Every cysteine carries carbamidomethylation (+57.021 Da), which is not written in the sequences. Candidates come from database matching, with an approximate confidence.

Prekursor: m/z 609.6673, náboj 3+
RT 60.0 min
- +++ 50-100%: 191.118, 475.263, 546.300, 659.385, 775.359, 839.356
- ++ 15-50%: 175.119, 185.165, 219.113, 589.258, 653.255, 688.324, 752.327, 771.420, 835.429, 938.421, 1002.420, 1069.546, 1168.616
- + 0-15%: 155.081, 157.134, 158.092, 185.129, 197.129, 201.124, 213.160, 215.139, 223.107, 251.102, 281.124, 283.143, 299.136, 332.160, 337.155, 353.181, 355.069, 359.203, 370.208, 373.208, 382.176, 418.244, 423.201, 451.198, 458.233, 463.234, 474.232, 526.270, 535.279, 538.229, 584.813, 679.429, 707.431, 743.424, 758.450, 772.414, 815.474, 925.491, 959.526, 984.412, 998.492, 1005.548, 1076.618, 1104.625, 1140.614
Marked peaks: 175.119: y1 +R | 418.244: y4 +GSV | 475.263: y5 +G | 546.300: y6 +A | 659.385: y7 +I | 758.450: y8 +V | 815.474: y9 +G | 959.526: y11 +GS | 213.160: b2 +VI | 771.420: b7 | 925.491: b9 +PG | 1069.546: b11 +SG | 535.279: b11²⁺ | 1168.616: b12 +V | 584.813: b12²⁺ | 158.092: y1-NH3 | 458.233: y5-NH3 | 1005.548: b11-CH4SO | 526.270: b11-H2O²⁺ | 185.165: a2 | 743.424: a7 | 1140.614: a12 | 299.136: PGSG internal | 353.181: PSAP internal
Peptide matches:
1. VIM[Oxidation]RPSAPGSGVIAGGSVR (0.99)
PTMs: oxidation on M3
Elemental formula: C77H135N25O24S
Calculated mass: 1825.9833 Da
Backbone bonds with an ion: 11 of 18
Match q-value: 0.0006
Measured neutral mass: 1825.980 Da
Order not fixed by the main ion series: V1-I2, M3-A7, G16-V18

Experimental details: The protein sample was treated with trypsin for digestion. Acquired on Q Exactive.